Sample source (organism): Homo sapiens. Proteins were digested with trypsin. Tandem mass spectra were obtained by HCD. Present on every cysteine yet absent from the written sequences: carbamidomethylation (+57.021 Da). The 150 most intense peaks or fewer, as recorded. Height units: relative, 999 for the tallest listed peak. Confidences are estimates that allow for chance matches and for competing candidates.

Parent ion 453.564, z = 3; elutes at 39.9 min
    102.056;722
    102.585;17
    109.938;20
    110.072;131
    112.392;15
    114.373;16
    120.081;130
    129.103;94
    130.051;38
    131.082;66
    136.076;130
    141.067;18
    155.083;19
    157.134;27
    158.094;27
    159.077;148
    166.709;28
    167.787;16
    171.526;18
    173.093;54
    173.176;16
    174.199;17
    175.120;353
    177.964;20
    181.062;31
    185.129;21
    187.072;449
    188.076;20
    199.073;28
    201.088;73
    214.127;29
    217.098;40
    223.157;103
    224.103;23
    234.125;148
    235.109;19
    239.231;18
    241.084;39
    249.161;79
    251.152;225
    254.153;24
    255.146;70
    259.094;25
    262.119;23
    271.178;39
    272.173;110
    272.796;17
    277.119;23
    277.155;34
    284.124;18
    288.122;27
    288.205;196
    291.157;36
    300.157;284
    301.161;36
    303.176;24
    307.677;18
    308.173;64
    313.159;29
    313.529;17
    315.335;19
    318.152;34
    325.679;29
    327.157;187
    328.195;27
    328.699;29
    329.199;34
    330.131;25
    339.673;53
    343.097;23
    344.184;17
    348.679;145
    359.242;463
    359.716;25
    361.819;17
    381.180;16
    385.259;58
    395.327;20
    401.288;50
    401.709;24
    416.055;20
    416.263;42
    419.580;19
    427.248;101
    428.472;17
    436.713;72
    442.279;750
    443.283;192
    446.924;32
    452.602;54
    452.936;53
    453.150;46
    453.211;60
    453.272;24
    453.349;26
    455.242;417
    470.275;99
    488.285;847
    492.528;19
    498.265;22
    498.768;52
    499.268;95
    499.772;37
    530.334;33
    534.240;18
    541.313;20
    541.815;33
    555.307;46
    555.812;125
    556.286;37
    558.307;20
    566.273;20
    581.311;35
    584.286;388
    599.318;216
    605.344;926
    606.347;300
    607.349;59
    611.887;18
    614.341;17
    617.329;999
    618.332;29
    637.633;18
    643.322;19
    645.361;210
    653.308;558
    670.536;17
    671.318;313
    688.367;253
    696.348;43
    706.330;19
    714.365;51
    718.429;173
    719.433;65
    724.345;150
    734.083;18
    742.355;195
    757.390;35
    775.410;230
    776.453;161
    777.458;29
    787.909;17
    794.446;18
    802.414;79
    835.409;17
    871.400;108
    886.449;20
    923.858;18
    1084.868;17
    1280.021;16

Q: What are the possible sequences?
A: HLGFQ[+0.9840]SAEEALR, confident

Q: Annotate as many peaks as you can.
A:
immonium E	102.06
immonium H	110.07
immonium F	120.08
int SA-CO	131.08
int SA-H2O	141.07
int AL-CO	157.13
y1-NH3	158.09
int SA	159.08
int AE-CO	173.09
y1	175.12
int AL	185.13
int AE	201.09
a2	223.16
int EE-H2O	241.08
b2	251.15
int EE	259.09
y2-NH3	271.18
int FQ[+0.9840]	277.12
int Q[+0.9840]SA	288.12
y2	288.21
b3	308.17
b6-H2O++	327.16
int AEE	330.13
y3	359.24
a4	427.25
b4	455.24
y4-H2O	470.28
y4	488.29
b5-H2O	566.27
b5	584.29
y5-H2O	599.32
y5	617.33
y5 M+1	618.33
a6	643.32
b6-H2O	653.31
b6	671.32
y6	688.37
a7	714.37
b7-H2O	724.35
b7	742.36
y7-H2O	757.39
b8	871.40

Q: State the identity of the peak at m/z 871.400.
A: At m/z 871.400: b8, corresponding to the first 8 residues (HLGFQSAE), charge 1+.